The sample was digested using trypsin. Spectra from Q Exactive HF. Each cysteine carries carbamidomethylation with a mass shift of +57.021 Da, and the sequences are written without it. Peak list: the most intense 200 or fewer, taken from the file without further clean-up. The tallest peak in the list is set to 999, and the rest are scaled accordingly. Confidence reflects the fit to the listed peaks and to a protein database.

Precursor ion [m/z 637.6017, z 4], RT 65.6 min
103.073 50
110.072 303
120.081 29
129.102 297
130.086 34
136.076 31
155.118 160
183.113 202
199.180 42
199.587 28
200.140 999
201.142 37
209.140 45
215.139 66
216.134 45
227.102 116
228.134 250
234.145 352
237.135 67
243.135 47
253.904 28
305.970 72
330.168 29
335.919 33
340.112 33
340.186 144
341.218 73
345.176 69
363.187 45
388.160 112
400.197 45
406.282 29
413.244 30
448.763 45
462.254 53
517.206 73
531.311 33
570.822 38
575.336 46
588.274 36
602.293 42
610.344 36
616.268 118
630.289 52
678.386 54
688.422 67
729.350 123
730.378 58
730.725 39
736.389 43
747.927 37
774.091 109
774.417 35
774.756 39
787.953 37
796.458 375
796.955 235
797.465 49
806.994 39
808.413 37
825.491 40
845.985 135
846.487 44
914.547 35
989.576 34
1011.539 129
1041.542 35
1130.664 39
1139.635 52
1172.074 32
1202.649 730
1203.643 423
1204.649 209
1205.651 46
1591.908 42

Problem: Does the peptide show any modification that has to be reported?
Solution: No, nothing to report.

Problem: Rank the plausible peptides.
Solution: NLLESYHVPELIKDAHLLVESK
Confidence: almost certain, 99%

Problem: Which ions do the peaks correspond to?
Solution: y2 = 234.15 | y3 = 363.19 | y4 = 462.25 | y5 = 575.34 | y6 = 688.42 | y7 = 825.49 | y7²⁺ = 413.24 | y8²⁺ = 448.76 | y9 = 1011.54 | y10 = 1139.64 | y13²⁺ = 747.93 | y14 = 1591.91 | y14²⁺ = 796.46 | y14³⁺ = 531.31 | y15²⁺ = 845.99 | y19³⁺ = 736.39 | y20³⁺ = 774.09 | b2 = 228.13 | b3 = 341.22 | y1-H2O = 129.10 | y1-NH3 = 130.09 | y2-H2O = 216.13 | y3-H2O = 345.18 | y14-NH3²⁺ = 787.95 | a2 = 200.14 | int(HV-CO) = 209.14 | int(LE-CO) = 215.14 | int(PE) = 227.10 | int(HV) = 237.14 | int(LE) = 243.14 | int(LES) = 330.17 | int(PEL) = 340.19 | int(SYH) = 388.16 | int(YHV) = 400.20 | int(ESYH) = 517.21 | Imm-H = 110.07 | Imm-Y = 136.08 | a2 iso1 = 201.14 | y14²⁺ iso1 = 796.96 | y15²⁺ iso1 = 846.49

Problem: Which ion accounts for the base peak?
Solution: The peak at m/z 200.140 is assigned to a2, which represents the first 2 residues (NL), charge 1+, minus CO.

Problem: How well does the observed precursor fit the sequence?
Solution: Error in ppm: +1.3 (calculated m/z 637.6009).

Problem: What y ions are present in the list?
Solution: y2, y3, y4, y5, y6, y7, y8, y9, y10, y13, y14, y15, y19 and y20.

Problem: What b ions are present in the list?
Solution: b2 and b3.